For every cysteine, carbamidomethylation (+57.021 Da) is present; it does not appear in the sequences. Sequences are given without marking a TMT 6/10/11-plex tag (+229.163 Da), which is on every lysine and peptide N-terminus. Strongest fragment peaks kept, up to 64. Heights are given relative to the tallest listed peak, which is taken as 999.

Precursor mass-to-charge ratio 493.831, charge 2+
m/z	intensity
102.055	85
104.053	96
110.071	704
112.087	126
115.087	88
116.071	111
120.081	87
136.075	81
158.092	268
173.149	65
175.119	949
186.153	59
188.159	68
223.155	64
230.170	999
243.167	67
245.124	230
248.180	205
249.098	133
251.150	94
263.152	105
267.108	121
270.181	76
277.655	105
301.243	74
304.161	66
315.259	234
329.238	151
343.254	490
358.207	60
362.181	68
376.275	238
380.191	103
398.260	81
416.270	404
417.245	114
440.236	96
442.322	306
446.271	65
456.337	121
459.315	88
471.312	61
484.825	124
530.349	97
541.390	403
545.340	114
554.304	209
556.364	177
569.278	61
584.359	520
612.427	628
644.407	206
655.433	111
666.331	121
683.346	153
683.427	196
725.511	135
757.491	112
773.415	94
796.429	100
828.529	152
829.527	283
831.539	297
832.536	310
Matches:
#1 LVVALSR (0.99)
Mods: only the fixed ones
Chemical formula: C42[13C]4H84N11[15N]O11
Share of listed intensity explained: 44%
Bond coverage: 6 of 6
Protein: Non-SMC condensin I complex, subunit G (Ncapg, E9PWG6)
Residues: 27-33
Taxon: Mus musculus
Precursor neutral mass: 985.647 Da
Ion assignments:
  175.12 y1 +R
  446.27 y4 +ALS
  545.34 y5 +V
  644.41 y6 +V
  343.25 b1 +L
  442.32 b2 +V
  541.39 b3 +V
  612.43 b4 +A
  725.51 b5 +L
  158.09 y1-NH3
  245.12 y2-NH3
  358.21 y3-NH3
  315.26 a1
  484.83 p-H2O++
  270.18 int(VVA)
  112.09 imm. R-NH3
  230.17 cleaved tag

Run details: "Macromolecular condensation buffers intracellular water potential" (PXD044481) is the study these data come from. Origin (species): Mus musculus. The sample: material: primary lung fibroblasts; tmt channels: control, hypoosmotic, hyperosmotic, low temperature, high temperature (duplicates) mixed in one run. The digesting enzyme was trypsin. How were the spectra acquired? On Q Exactive, using HCD.